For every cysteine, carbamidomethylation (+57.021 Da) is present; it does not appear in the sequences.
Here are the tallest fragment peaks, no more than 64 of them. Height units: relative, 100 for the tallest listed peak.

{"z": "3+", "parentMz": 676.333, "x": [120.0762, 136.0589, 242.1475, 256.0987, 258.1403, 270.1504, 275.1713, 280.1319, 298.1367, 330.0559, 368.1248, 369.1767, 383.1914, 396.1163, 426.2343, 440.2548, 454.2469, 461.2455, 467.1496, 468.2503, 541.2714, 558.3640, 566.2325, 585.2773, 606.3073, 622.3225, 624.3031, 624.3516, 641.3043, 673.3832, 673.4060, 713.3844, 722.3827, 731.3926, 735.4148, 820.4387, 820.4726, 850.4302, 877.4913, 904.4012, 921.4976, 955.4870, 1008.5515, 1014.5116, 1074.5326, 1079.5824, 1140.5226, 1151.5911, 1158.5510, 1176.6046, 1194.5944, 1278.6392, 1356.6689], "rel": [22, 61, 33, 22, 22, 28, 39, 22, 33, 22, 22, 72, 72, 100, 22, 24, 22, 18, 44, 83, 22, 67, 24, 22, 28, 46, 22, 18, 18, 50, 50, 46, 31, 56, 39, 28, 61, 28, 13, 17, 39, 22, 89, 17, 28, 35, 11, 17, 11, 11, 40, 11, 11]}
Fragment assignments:
* 258.1403 = y2-NH3+
* 275.1713 = y2+
* 298.1367 = b3-H3PO4+
* 368.1248 = a3+
* 369.1767 = b4-H3PO4+
* 383.1914 = int(PGID)
* 396.1163 = b3+
* 467.1496 = b4+
* 468.2503 = b5-H3PO4+
* 558.3640 = y5+
* 566.2325 = b5+
* 622.3225 = b7-H3PO4+
* 673.3832 = y6+
* 722.3827 = y14-H2O++
* 731.3926 = y14++
* 735.4148 = b8-H3PO4+
* 820.4726 = y7+
* 850.4302 = b9-H3PO4+
* 921.4976 = y8+
* 1008.5515 = y9+
* 1079.5824 = y10+
* 1176.6046 = y11-H2O+
* 1194.5944 = y11+
ID: S[+79.9663]EVAVPGIDASTFDGIIQK
Match confidence: near certain
Modified residues: phosphorylation on S1; Monoisotopic mass: 2025.9660 Da; Explained intensity: 61%; Protein: Peroxiredoxin OsmC (osmC, P0C0L2); Location: 102-120; Organism: Escherichia coli; Measured neutral mass: 2025.977 Da; Order not shown by the fragments: S1-V3, P6-I8, G15-I17, Q18-K19

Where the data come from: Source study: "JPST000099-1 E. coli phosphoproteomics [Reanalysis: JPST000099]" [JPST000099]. The sample is from Escherichia coli. Sample details: extract: phosphopeptide enrichment. Digestion was done with trypsin. Measurements were performed with TripleTOF 5600 as the instrument.